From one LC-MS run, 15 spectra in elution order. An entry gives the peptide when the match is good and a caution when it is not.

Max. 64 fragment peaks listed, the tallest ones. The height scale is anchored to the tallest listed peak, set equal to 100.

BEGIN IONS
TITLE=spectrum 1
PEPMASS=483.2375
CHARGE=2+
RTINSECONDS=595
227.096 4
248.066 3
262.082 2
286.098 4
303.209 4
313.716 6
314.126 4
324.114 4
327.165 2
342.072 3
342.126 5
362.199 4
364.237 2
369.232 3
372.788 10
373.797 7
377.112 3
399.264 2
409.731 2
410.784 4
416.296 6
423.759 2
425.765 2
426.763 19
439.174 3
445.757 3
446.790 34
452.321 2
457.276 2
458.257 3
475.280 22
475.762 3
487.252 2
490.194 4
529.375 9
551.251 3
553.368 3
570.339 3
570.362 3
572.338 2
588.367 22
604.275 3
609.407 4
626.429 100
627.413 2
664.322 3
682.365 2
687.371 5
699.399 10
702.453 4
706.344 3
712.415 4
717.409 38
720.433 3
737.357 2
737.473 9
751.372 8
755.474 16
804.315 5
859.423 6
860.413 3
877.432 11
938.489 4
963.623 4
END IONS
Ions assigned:
362.199	y3 +NTK
475.280	y4 +L
588.367	y5 +I
717.409	y6 +E
877.432	y7 +C[Carbamidomethyl]
248.066	b2 +SC[Carbamidomethyl]
377.112	b3 +E
490.194	b4 +I
457.276	y4-H2O
458.257	y4-NH3
570.362	y5-H2O
699.399	y6-H2O
859.423	y7-H2O
860.413	y7-NH3
Putative peptide: SC[Carbamidomethyl]EILNTK with an M+1 precursor
How sure: secure

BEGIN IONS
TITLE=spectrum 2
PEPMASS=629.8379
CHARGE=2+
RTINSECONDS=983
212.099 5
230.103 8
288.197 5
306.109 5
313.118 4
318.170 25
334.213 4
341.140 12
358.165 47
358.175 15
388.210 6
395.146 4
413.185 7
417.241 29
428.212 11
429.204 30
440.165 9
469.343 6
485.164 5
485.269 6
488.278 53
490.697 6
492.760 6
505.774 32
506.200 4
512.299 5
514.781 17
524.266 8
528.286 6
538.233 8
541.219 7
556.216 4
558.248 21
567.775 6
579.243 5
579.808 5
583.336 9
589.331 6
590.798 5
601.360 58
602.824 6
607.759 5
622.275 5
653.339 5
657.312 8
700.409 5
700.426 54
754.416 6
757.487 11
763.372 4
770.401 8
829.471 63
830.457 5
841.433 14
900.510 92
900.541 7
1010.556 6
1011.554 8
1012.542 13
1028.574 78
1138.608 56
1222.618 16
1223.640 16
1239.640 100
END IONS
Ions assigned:
318.170	y4
417.241	y5 +V
488.278	y6 +A
601.360	y7 +I
700.426	y8 +V
829.471	y9 +E
900.510	y10 +A
1028.574	y11 +Q
514.781	y11^2
358.175	b3 +TQQ
429.204	b4 +A
558.248	b5 +E
657.312	b6 +V
770.401	b7 +I
841.433	b8 +A
1010.556	y11-H2O
1011.554	y11-NH3
505.774	y11-H2O^2
1138.608	y12-H2O
212.099	b2-H2O
341.140	b3-NH3
541.219	b5-NH3
428.212	QAEV internal
Putative peptide: TQQAEVIAVGGGK with an M+1 precursor
How sure: secure

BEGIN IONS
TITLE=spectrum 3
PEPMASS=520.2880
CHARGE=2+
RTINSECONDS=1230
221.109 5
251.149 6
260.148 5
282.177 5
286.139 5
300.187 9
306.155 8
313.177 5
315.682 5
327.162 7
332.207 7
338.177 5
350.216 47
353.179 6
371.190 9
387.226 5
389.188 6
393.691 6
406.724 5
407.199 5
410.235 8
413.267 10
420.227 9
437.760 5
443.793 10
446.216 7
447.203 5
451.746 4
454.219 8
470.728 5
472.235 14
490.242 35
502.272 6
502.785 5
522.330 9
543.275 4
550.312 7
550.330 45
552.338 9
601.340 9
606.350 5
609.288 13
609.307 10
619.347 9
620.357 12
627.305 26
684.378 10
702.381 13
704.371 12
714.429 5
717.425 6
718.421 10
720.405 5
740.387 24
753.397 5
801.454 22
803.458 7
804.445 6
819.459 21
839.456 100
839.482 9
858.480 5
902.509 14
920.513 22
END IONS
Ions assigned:
221.109	y2 +TT
490.242	y5 +PAT
627.305	y6 +H
740.387	y7 +I
839.456	y8 +V
420.227	y8^2
300.187	b3 +SLV
413.267	b4 +I
550.330	b5 +H
718.421	b7 +PA
819.459	b8 +T
410.235	b8^2
920.513	b9 +T
472.235	y5-H2O
609.288	y6-H2O
282.177	b3-H2O
801.454	b8-H2O
902.509	b9-H2O
251.149	IH internal
306.155	HPA internal
350.216	VIH internal
371.190	PATT internal
407.199	HPAT internal
Putative peptide: SLVIHPATTT
How sure: secure

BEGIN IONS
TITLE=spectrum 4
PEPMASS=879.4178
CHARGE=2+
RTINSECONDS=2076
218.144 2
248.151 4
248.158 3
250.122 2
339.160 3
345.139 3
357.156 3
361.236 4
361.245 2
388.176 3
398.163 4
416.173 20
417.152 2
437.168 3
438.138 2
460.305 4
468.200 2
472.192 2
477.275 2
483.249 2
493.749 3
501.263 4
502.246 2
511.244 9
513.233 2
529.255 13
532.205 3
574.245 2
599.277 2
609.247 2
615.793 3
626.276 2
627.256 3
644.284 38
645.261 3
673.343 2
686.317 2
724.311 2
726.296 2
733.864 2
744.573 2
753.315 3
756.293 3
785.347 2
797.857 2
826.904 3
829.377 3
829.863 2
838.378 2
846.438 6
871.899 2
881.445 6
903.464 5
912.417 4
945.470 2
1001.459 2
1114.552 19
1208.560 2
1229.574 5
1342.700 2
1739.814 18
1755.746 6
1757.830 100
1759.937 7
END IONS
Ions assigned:
248.158	y2 +TK
361.245	y3 +I
460.305	y4 +V
846.438	y7 +PC[Carbamidomethyl]Q[Deamidated]
903.464	y8 +G
1114.552	y10 +PN
1229.574	y11 +D
416.173	b4
529.255	b5 +L
644.284	b6 +D
912.417	b9 +PNG
398.163	b4-H2O
511.244	b5-H2O
626.276	b6-H2O
627.256	b6-NH3
724.311	b7-NH3
501.263	a5
1757.830	parent
345.139	TNE internal
Putative peptide: ATNELDPNGPC[Carbamidomethyl]Q[Deamidated]VITK
How sure: probable

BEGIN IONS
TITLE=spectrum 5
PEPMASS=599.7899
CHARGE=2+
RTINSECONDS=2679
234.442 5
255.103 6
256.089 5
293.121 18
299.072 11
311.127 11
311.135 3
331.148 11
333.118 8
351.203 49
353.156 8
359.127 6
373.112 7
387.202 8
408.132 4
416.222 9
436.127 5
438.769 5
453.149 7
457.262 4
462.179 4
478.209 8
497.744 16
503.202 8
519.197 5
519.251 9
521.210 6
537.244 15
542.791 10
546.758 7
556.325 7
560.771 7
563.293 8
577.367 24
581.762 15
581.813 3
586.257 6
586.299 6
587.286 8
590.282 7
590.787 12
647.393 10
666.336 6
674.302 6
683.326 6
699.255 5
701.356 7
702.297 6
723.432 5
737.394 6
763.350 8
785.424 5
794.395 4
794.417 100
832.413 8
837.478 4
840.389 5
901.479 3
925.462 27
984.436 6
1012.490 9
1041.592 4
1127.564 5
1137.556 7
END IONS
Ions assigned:
351.203	y3 +FGK
577.367	y5 +IL
737.394	y6 +C[Carbamidomethyl]
794.417	y7 +G
925.462	y8 +M
1012.490	y9 +S
497.744	y9-H2O^2
255.103	b3-H2O
256.089	b3-NH3
590.282	parent-H2O^2
333.118	NSM internal
387.202	C[Carbamidomethyl]IL internal
436.127	SMGC[Carbamidomethyl] internal
462.179	MGC[Carbamidomethyl]I internal
590.787	parent-H2O^2 M+1
Putative peptide: ANSMGC[Carbamidomethyl]ILFGK with an M+1 precursor
How sure: secure

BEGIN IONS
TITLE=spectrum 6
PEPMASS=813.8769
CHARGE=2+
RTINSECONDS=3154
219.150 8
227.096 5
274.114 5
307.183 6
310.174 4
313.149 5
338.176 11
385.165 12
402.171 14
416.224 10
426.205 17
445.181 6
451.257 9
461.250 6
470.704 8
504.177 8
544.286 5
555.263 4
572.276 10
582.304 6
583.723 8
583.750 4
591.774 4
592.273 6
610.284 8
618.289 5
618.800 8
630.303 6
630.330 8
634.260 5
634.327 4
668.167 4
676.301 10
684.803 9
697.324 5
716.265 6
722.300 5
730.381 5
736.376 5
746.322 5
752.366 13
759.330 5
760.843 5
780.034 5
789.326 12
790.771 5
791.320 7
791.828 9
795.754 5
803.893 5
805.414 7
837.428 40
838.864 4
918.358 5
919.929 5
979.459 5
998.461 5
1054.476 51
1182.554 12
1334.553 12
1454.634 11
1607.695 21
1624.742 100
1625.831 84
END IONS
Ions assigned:
338.176	y2 +YR
451.257	y3 +I
582.304	y4 +M
837.428	y7 +PGT
1054.476	y9 +GC[Carbamidomethyl]
1182.554	y10 +Q
591.774	y10^2
684.803	y11^2 +W
572.276	b5
789.326	b7 +GC[Carbamidomethyl]
979.459	y8-H2O
676.301	y11-NH3^2
426.205	b4-H2O
555.263	b5-NH3
544.286	a5
592.273	y10^2 M+1
Putative peptide: GLSWQGC[Carbamidomethyl]PGTMIYR with an M+1 precursor
How sure: favoured

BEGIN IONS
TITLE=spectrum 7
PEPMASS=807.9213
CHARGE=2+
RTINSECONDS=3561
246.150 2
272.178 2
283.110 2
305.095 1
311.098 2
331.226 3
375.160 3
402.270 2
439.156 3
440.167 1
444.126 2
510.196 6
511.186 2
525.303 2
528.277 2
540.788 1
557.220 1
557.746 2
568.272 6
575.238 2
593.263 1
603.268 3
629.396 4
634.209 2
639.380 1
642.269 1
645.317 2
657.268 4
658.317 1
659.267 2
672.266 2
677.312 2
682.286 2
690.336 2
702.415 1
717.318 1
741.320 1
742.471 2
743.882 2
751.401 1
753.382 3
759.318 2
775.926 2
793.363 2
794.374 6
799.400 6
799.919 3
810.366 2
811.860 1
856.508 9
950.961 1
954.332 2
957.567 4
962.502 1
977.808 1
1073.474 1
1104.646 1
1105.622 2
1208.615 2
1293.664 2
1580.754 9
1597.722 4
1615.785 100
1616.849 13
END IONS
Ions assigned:
331.226	y3 +LAK
402.270	y4 +A
629.396	y7 +GGI
742.471	y8 +L
856.508	y10 +GG
957.567	y11 +T
1104.646	y12 +F
439.156	b3 +M[Oxidation]YQ
510.196	b4 +A
657.268	b5 +F
283.110	a2
Putative peptide: M[Oxidation]YQAFTGGLGGIALAK with an M+1 precursor
How sure: probable

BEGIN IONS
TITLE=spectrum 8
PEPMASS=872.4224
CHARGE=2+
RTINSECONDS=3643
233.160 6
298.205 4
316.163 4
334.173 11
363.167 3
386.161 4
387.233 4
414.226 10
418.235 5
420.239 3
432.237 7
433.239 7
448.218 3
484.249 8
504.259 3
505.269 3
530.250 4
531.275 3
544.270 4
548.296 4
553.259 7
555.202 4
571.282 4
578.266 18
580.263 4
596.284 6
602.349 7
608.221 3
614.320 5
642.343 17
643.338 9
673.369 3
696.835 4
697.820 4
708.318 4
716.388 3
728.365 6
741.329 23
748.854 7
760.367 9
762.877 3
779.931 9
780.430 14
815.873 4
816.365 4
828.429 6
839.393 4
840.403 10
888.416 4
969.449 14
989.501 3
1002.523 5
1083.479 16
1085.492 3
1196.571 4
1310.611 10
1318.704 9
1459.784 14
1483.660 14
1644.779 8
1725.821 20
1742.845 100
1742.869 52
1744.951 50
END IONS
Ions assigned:
418.235	y4
578.266	y5 +C[Carbamidomethyl]
741.329	y6 +Y
840.403	y7 +V
969.449	y8 +E
1083.479	y9 +N
1196.571	y10 +L
1310.611	y11 +N
748.854	y13^2 +SV
334.173	b3 +VFS
433.239	b4 +V
1002.523	b9
696.835	y12-NH3^2
316.163	b3-H2O
530.250	b5-NH3
642.343	b6-H2O
643.338	b6-NH3
1742.845	parent
448.218	FSVN internal
Putative peptide: VFSVNLNEVYC[Carbamidomethyl]SGVR with an M+1 precursor
How sure: secure

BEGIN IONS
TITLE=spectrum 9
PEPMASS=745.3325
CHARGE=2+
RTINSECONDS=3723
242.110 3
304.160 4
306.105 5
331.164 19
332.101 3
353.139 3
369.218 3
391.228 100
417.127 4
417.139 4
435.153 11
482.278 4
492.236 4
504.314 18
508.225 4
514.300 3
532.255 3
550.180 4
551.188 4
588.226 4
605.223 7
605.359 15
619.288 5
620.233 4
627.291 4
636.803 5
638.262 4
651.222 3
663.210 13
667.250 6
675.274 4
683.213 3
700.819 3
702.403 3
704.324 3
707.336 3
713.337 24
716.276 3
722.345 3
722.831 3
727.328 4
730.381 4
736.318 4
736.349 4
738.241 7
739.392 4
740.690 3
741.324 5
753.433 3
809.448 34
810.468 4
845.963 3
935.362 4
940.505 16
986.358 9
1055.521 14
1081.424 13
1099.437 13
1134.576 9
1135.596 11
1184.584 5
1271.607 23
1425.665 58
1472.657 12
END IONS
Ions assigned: no assignments
Putative peptide: no reliable match

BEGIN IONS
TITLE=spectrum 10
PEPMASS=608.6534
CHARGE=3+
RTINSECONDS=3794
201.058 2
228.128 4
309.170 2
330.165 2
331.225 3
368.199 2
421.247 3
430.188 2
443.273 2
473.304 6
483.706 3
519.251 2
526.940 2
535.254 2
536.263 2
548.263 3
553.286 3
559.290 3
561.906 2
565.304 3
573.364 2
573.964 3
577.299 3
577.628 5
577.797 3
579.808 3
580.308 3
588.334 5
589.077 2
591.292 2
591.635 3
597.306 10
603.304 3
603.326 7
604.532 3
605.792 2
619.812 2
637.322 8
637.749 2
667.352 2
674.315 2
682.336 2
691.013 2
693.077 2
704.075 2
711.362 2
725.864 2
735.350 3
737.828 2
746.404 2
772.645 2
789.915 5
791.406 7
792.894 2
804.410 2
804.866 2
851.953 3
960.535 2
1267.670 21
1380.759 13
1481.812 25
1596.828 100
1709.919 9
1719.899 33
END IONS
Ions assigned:
331.225	y3 +ALK
473.304	y5 +AA
588.334	y6 +D
368.199	y7^2 +F
577.797	y10^2 +H[Carbamidomethyl]PQ
1267.670	y11 +L
1380.759	y12 +L
1481.812	y13 +T
1596.828	y14 +D
1709.919	y15 +L
789.915	y14-H2O^2
330.165	LDT internal
Putative peptide: NLDTLLH[Carbamidomethyl]PQFDAAALK
How sure: favoured

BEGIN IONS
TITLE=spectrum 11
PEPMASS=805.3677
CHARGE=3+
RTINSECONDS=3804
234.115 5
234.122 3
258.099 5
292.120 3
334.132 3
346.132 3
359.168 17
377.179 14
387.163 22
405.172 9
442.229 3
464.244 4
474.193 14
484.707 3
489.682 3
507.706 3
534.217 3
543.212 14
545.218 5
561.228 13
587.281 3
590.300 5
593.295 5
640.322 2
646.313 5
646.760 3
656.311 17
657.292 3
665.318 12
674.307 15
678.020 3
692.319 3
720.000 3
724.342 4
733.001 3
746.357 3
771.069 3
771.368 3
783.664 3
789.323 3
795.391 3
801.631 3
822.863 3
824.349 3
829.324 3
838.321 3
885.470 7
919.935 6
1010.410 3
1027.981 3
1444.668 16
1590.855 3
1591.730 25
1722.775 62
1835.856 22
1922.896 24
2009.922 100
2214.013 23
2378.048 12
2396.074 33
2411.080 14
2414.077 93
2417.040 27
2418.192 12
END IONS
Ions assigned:
885.470	y8
593.295	y10^2 +HY
665.318	y12^2 +GS
1444.668	y13 +D
1591.730	y14 +F
1722.775	y15 +M
1835.856	y16 +I
1922.896	y17 +S
2009.922	y18 +S
2214.013	y20 +GF
405.172	b4
692.319	b7 +SSI
656.311	y12-H2O^2
387.163	b4-H2O
474.193	b5-H2O
561.228	b6-H2O
674.307	b7-H2O
377.179	a4
2414.077	parent
Putative peptide: EAGFSSIMFDGSHYPIDENVAK
How sure: probable

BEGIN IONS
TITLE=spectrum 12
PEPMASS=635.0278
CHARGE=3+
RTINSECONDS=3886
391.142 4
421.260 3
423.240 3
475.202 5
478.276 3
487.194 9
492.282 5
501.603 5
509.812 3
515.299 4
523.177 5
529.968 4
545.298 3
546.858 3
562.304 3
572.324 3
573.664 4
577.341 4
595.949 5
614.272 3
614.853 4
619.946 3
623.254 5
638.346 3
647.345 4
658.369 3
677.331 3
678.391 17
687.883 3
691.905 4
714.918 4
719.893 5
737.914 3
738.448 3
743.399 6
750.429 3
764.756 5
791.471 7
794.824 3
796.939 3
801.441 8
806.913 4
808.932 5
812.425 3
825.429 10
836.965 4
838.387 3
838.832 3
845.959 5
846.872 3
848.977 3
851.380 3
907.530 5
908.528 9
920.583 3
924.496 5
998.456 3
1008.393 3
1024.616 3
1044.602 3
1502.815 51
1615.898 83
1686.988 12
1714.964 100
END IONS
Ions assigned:
845.959	y15^2
577.341	b5
678.391	b6 +T
791.471	b7 +I
1502.815	b13
1615.898	b14 +L
1714.964	b15 +V
907.530	b16^2 +V
836.965	y15-H2O^2
743.399	b13-NH3^2
848.977	b15-H2O^2
478.276	INIH internal
Putative peptide: VINIHTIKPLDEELVVA
How sure: probable

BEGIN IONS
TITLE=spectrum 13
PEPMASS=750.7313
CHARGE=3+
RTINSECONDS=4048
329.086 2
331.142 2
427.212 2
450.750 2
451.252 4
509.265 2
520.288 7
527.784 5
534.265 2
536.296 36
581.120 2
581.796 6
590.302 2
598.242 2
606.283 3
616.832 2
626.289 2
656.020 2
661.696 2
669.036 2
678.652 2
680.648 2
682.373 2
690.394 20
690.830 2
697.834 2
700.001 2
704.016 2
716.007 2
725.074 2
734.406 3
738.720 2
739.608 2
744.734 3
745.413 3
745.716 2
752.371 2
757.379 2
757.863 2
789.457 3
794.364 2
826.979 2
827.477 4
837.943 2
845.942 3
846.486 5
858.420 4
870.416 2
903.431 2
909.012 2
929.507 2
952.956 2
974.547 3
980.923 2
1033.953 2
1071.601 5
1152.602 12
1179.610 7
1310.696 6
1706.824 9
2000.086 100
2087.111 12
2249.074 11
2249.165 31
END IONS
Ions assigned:
520.288	y4
690.394	y6 +IG
789.457	y7 +V
846.486	y8 +G
974.547	y9 +Q
1071.601	y10 +P
536.296	y10^2
734.406	y14^2
826.979	y16^2 +GK
2000.086	y19 +PSY
2087.111	y20 +S
598.242	b5
1179.610	b11
590.302	b11^2
527.784	y10-NH3^2
581.796	b11-NH3^2
744.734	parent-H2O^3
827.477	y16^2 M+1
Putative peptide: YSPSYGKPLSVPQGVIGLMTR
How sure: probable

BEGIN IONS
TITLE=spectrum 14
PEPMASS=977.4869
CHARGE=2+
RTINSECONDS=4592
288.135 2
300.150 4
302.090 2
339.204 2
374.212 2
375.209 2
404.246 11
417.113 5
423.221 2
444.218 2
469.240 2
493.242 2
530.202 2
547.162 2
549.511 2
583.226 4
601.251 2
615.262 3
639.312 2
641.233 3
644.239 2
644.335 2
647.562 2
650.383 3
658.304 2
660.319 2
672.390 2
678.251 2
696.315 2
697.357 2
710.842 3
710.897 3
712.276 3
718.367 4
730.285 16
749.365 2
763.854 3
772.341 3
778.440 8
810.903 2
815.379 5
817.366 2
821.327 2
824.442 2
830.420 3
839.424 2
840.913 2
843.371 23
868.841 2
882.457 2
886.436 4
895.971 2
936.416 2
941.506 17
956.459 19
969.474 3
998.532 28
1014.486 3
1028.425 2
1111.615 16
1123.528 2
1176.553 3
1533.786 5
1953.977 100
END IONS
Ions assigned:
404.246	y4
650.383	y6 +FV
778.440	y7 +Q
941.506	y8 +Y
998.532	y9 +G
1111.615	y10 +I
300.150	b3 +ALD
601.251	b6 +ADD
730.285	b7 +E
843.371	b8 +I
956.459	b9 +I
1176.553	b11 +GY
583.226	b6-H2O
712.276	b7-H2O
815.379	a8
1953.977	parent
Putative peptide: ALDADDEIIGYQFVSLGK
How sure: secure

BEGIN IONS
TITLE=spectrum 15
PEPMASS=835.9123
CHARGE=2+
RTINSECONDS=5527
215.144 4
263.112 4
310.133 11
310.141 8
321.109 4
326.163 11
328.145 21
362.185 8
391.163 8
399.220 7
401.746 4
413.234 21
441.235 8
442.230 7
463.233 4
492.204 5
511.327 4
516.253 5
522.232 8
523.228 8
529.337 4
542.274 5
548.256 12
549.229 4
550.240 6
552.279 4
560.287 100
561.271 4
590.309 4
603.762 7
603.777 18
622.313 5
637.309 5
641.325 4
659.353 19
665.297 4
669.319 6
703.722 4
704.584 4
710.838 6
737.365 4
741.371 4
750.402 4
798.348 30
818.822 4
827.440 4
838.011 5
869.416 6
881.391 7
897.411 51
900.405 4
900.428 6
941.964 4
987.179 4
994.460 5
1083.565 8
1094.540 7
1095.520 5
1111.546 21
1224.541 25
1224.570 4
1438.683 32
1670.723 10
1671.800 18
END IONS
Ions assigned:
362.185	y3 +ELT
463.233	y4 +T
560.287	y5 +P
659.353	y6 +V
622.313	b5
1111.546	b9
1438.683	b12 +PTE
542.274	y5-H2O
994.460	b8-H2O
1094.540	b9-NH3
328.145	PTE internal
522.232	PYFN internal
Putative peptide: TIPYFNFEVPTELT
How sure: probable

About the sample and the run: Enzymatic digestion was performed using trypsin.